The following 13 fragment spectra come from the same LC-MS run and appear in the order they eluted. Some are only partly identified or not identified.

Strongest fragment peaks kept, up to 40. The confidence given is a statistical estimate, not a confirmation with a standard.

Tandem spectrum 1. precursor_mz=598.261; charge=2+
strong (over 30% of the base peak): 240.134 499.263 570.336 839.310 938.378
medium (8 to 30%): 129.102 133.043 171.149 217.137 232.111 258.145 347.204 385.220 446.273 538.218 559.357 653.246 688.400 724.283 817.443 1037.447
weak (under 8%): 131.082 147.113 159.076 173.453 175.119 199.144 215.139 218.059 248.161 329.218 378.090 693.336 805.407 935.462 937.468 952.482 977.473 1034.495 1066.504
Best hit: C[Carbamidomethyl]GC[Carbamidomethyl]EEIVATR with an M+1 precursor [good]
Modifications: carbamidomethylation on C1 and carbamidomethylation on C3
Theoretical neutral mass: 1193.5169 Da
Protein: Replication restart protein PriA (priA, A0AA86APH5)
Protein's organism: Sulfurospirillum multivorans
Assignments: 133.043 = a1; 175.119 = y1; 218.059 = b2; 347.204 = y3; 378.090 = b3; 446.273 = y4; 559.357 = y5; 688.400 = y6; 817.443 = y7; 977.473 = y8; 1034.495 = y9

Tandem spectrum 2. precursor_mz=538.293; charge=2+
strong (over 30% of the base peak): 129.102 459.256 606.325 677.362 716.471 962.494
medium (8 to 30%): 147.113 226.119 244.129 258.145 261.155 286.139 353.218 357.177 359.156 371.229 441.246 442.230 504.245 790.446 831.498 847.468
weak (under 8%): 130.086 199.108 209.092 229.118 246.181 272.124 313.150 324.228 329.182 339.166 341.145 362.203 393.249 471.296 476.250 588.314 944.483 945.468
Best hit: IN[Deamidated]GLAFPTNK [firm]
Modifications: deamidation on N2
Theoretical neutral mass: 1074.5710 Da
Protein: Aldehyde oxidoreductase (SMUL_2101, A0AA86AMD8)
Protein's organism: Sulfurospirillum multivorans
Assignments: 129.102 = y1-18; 130.086 = y1-17; 147.113 = y1; 199.108 = PT internal; 229.118 = b2; 244.129 = y2-17; 258.145 = a3; 261.155 = y2; 286.139 = b3; 313.150 = PTN internal; 357.177 = N[Deamidated]GLA internal; 362.203 = y3; 441.246 = y4-18; 442.230 = y4-17; 459.256 = y4; 588.314 = y5-18; 606.325 = y5; 677.362 = y6; 790.446 = y7; 847.468 = y8; 944.483 = y9-18; 945.468 = y9-17; 962.494 = y9

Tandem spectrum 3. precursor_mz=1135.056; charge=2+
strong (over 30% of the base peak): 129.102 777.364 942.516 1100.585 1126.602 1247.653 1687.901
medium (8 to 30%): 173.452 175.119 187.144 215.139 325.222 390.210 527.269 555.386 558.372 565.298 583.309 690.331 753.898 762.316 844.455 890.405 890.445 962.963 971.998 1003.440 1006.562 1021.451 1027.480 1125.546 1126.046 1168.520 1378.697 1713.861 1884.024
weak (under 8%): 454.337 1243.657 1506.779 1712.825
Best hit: TLESSEDKMFPLISYHGTGR with an M+1 precursor [firm]
Modifications: none
Theoretical neutral mass: 2267.0892 Da
Protein: ATP binding protein (SMUL_2548, A0AA86AMX1)
Protein's organism: Sulfurospirillum multivorans
Assignments: 175.119 = y1; 187.144 = a2; 215.139 = b2; 390.210 = y4; 527.269 = y5; 690.331 = y6; 753.898 = y13^2+; 762.316 = b7; 777.364 = y7; 890.405 = b8; 890.445 = y8; 962.963 = y17^2+; 1003.440 = b9-18; 1021.451 = b9; 1027.480 = y18^2+; 1100.585 = y10; 1125.546 = parent-18^2+; 1126.046 = parent-17^2+; 1168.520 = b10; 1247.653 = y11; 1378.697 = y12; 1506.779 = y13

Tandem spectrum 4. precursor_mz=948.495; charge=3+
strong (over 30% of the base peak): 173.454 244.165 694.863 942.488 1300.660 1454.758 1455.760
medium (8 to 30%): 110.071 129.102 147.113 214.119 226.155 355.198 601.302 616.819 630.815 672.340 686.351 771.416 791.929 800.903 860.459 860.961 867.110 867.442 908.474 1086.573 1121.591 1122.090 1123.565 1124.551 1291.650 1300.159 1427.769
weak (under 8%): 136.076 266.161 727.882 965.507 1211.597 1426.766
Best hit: RVESWIHTNHKPDISKLEAPMEPK with an M+1 precursor [good]
Modifications: none
Theoretical neutral mass: 2841.4596 Da
Protein: Fumarate reductase iron-sulfur subunit (frdB, A0AA86ALI7)
Protein's organism: Sulfurospirillum multivorans
Assignments: 110.071 = imm H; 129.102 = y1-18; 147.113 = y1; 226.155 = y2-18; 244.165 = y2; 266.161 = HK internal; 355.198 = y3-18; 601.302 = y5; 630.815 = b10^2+; 672.340 = y6; 686.351 = b11-17^2+; 694.863 = b11^2+; 727.882 = y13^2+; 771.416 = b6; 791.929 = y14^2+; 800.903 = b13^2+; 860.459 = y15^2+; 860.961 = y15^2+ M+1; 908.474 = b7; 942.488 = parent-17^3+; 1121.591 = b19^2+; 1122.090 = b19^2+ M+1; 1123.565 = b9; 1291.650 = b22-17^2+; 1300.159 = b22^2+; 1300.660 = b22^2+ M+1; 1454.758 = y13; 1455.760 = y13 M+1

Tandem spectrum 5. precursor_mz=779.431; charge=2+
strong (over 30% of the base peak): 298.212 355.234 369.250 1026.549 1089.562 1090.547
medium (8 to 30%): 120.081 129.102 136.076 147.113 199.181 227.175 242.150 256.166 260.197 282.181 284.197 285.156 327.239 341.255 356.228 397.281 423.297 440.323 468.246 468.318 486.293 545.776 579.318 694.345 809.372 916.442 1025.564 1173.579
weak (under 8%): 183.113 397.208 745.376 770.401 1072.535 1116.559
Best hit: LLAAVPAIN[Deamidated]DM[Oxidation]ATIK [firm]
Modifications: deamidation on N9 and oxidation on M11
Theoretical neutral mass: 1556.8484 Da
Assignments: 129.102 = y1-18; 147.113 = y1; 199.181 = a2; 227.175 = b2; 242.150 = AAV internal; 256.166 = LAA internal; 260.197 = y2; 282.181 = PAI internal; 298.212 = b3; 341.255 = a4; 355.234 = LAAV internal; 369.250 = b4; 397.208 = PAIN[Deamidated] internal; 440.323 = a5; 468.318 = b5; 545.776 = y10^2+; 579.318 = y5; 694.345 = y6; 745.376 = y7-64; 809.372 = y7; 1026.549 = y10-64; 1072.535 = y10-18; 1090.547 = y10

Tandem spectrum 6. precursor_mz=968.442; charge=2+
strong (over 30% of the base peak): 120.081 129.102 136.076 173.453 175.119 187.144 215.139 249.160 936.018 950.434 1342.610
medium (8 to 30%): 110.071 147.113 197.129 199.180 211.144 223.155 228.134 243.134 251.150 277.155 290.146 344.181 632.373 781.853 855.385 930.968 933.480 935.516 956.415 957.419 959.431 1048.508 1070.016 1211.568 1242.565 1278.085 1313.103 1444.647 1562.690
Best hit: TLEFTGDTIGYLSMDDR with an M+2 precursor [fair]
Assignments: 120.081 = imm F; 136.076 = imm Y; 175.119 = y1; 187.144 = a2; 197.129 = b2-18; 215.139 = b2; 290.146 = y2; 344.181 = b3; 956.415 = y8; 957.419 = y8 M+1

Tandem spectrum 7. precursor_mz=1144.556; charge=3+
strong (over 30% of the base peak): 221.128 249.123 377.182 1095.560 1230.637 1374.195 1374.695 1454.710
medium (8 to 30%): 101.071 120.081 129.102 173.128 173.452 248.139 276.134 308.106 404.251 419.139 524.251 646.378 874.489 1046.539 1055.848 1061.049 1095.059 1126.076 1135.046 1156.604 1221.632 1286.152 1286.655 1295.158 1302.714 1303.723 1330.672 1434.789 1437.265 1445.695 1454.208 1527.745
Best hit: TFQFC[Carbamidomethyl]SAEPLETFSVHDIFKGDLDLEKEK with an M+1 precursor [good]
Modifications: carbamidomethylation on C5
Theoretical neutral mass: 3429.6439 Da
Protein: Modulator of drug activity B (SMUL_1411, A0AA86E2E4)
Protein's organism: Sulfurospirillum multivorans
Assignments: 101.071 = imm Q; 120.081 = imm F; 129.102 = y1-18; 221.128 = a2; 248.139 = FQ-28 internal; 249.123 = b2; 276.134 = FQ internal; 308.106 = FC[Carbamidomethyl] internal; 377.182 = b3; 404.251 = y3; 524.251 = b4; 646.378 = y5; 874.489 = y7; 1046.539 = y9; 1061.049 = y18^2+; 1221.632 = y21-18^2+; 1230.637 = y21^2+; 1286.152 = y22-18^2+; 1286.655 = y22-17^2+; 1295.158 = y22^2+; 1330.672 = y23^2+; 1374.195 = y24^2+; 1374.695 = y24^2+ M+1; 1434.789 = y12; 1445.695 = y25-17^2+; 1454.208 = y25^2+; 1454.710 = y25^2+ M+1; 1527.745 = y26^2+

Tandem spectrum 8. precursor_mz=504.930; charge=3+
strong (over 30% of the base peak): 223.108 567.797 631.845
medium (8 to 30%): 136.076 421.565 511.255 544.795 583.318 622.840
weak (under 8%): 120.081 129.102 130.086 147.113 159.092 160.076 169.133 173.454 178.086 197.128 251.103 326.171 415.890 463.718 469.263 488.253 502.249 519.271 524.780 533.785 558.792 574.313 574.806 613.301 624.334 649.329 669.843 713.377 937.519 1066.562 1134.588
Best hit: no confident match

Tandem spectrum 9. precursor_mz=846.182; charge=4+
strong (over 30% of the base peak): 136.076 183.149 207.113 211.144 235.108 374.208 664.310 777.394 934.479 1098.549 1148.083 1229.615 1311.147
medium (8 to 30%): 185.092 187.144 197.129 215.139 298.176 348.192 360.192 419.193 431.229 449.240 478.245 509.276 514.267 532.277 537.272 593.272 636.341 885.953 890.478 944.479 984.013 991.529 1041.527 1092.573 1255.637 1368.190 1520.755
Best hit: AYITTPIYYVNDVPHIGHAYTTIIADTMAR with an M+1 precursor [firm]
Modifications: none
Theoretical neutral mass: 3379.6911 Da
Assignments: 136.076 = imm Y; 183.149 = PI-28 internal; 187.144 = IT-28 internal; 197.129 = VP internal; 207.113 = a2; 211.144 = PI internal; 215.139 = IT internal; 235.108 = b2; 348.192 = b3; 374.208 = PIY internal; 431.229 = b4-18; 449.240 = b4; 478.245 = y4; 532.277 = b5-18; 537.272 = PIYY internal; 593.272 = y5; 636.341 = PIYYV internal; 664.310 = y6; 777.394 = y7; 885.953 = y16^2+; 890.478 = y8; 934.479 = y17^2+; 944.479 = y25^3+; 984.013 = y18^2+; 991.529 = y9; 1041.527 = y19^2+; 1092.573 = y10; 1098.549 = y20^2+; 1148.083 = y21^2+; 1229.615 = y22^2+; 1255.637 = y11; 1311.147 = y23^2+; 1520.755 = y14

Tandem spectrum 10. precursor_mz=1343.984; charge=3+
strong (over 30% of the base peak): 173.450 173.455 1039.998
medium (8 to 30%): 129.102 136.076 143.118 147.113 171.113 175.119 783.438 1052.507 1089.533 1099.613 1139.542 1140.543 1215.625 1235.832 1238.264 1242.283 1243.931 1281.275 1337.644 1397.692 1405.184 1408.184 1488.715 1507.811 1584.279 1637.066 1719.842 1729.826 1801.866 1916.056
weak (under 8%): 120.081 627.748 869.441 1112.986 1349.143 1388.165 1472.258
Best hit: GIEQGSGSFLNEIFAHYVPEDHLSFLSGPSFASEVMK with an M+3 precursor [tentative]; else AVHHDHLVC[Carbamidomethyl]LTC[Carbamidomethyl]GAIIRFC[Carbamidomethyl]DTAIEAEQDEILASHK [speculative]
Another sequence also explains some of the peaks.
Assignments for the leading candidate: 120.081 = imm F; 129.102 = y1-18; 136.076 = imm Y; 143.118 = a2; 147.113 = y1; 171.113 = b2; 1052.507 = y10; 1139.542 = y11; 1140.543 = y11 M+1; 1388.165 = b25^2+; 1719.842 = y16-17

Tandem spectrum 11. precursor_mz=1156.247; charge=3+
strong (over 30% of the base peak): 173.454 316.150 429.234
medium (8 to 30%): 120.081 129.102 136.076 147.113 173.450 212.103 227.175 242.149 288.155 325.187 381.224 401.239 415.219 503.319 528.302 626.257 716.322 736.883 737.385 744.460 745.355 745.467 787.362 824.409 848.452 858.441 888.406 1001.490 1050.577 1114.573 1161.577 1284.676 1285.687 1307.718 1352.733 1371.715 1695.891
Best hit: SDIIVGC[Carbamidomethyl]LSTVFSNNYPNISGILLTAGM[Oxidation]MPHK with an M+1 precursor [fair]; else SDIIVGC[Carbamidomethyl]LSTVFSN[Deamidated]NYPNISGILLTAGMM[Oxidation]PHK [speculative]; else SDIIVGC[Carbamidomethyl]LSTVFSN[Deamidated]NYPNISGILLTAGM[Oxidation]MPHK [speculative]
Assignments for the leading candidate: 120.081 = imm F; 129.102 = y1-18; 136.076 = imm Y; 147.113 = y1; 212.103 = PN internal; 227.175 = II internal; 288.155 = a3; 316.150 = b3; 325.187 = PNI internal; 381.224 = y3; 401.239 = a4; 429.234 = b4; 528.302 = b5; 716.322 = y6; 745.355 = b7; 787.362 = y7; 824.409 = y8-64; 848.452 = y16^2+; 858.441 = b8; 888.406 = y8; 1001.490 = y9; 1050.577 = y10-64; 1114.573 = y10; 1284.676 = y12; 1285.687 = y12 M+1; 1307.718 = y13-64; 1371.715 = y13; 1695.891 = y16

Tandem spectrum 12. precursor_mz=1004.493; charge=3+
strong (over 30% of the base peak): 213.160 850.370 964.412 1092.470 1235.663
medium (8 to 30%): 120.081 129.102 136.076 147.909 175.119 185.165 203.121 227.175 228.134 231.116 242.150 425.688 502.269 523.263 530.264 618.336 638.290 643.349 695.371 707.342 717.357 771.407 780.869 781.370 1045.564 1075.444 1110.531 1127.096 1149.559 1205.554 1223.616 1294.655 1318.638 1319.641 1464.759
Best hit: MVEGIIQTVM[Oxidation]ETTEILLQNPDDYNAR with an M+2 precursor [good]
Modifications: oxidation on M10
Theoretical neutral mass: 3008.4471 Da
Protein: NADH-dependent butanol dehydrogenase A (SMUL_2638, A0AA86AP85)
Protein's organism: Sulfurospirillum multivorans
Assignments: 136.076 = imm Y; 175.119 = y1; 203.121 = a2; 227.175 = II internal; 231.116 = b2; 242.150 = IQ internal; 425.688 = y7^2+; 502.269 = a5; 523.263 = y4; 530.264 = b5; 638.290 = y5; 643.349 = b6; 771.407 = b7; 850.370 = y7; 964.412 = y8; 1075.444 = y9-17; 1092.470 = y9; 1205.554 = y10; 1318.638 = y11; 1319.641 = y11 M+1

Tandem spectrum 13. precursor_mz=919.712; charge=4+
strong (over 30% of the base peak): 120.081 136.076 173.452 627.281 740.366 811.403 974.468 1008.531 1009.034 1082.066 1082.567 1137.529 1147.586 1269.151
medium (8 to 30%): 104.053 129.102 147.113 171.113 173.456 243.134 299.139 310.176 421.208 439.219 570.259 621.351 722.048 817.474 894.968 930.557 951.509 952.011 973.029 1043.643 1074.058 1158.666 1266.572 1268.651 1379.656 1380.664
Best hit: VAFFRPVILDGSGADKDINFMLEYYALGMEYK with an M+3 precursor [firm]
Modifications: none
Theoretical neutral mass: 3671.8044 Da
Protein: Phosphate acetyltransferase (pta, A0AA86DY27)
Protein's organism: Sulfurospirillum multivorans
Assignments: 104.053 = imm M; 120.081 = imm F; 129.102 = y1-18; 136.076 = imm Y; 147.113 = y1; 171.113 = b2; 243.134 = LE internal; 310.176 = y2; 421.208 = y3-18; 439.219 = y3; 570.259 = y4; 621.351 = b5; 627.281 = y5; 740.366 = y6; 811.403 = y7; 817.474 = b7; 894.968 = b17^2+; 930.557 = b8; 951.509 = b18^2+; 952.011 = b18^2+ M+1; 974.468 = y8; 1008.531 = b19^2+; 1009.034 = b19^2+ M+1; 1043.643 = b9; 1082.066 = b20^2+; 1082.567 = b20^2+ M+1; 1137.529 = y9; 1147.586 = b21^2+; 1158.666 = b10; 1266.572 = y10; 1268.651 = b23^2+; 1269.151 = b23^2+ M+1; 1379.656 = y11; 1380.664 = y11 M+1

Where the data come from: Organisms in this study: Sulfurospirillum multivorans and Sulfurospirillum cavolei NBRC 109482. Proteomics of Sulfurospirillum multivorans and Sulfurospirillum cavolei to study fermentative hydrogen production. Cells were grown on pyruvate alone (fermentation) or pyruvate with fumarate as electron acceptor (respiration), and their proteomes were compared to identify the hydrogenase and enzymes involved in fermentation. Cells lysed by bead mill; crude extract run briefly into SDS gel, band excised, reduced, alkylated, trypsin digested, ZipTip desalted; nano-LC C18 90 min gradient, Orbitrap Fusion DDA with HCD. Sample conditions: material: cells; extract: crude extract, short SDS gel cleanup. Digest: trypsin. Fragmentation was carried out by HCD, with Orbitrap Fusion as the instrument.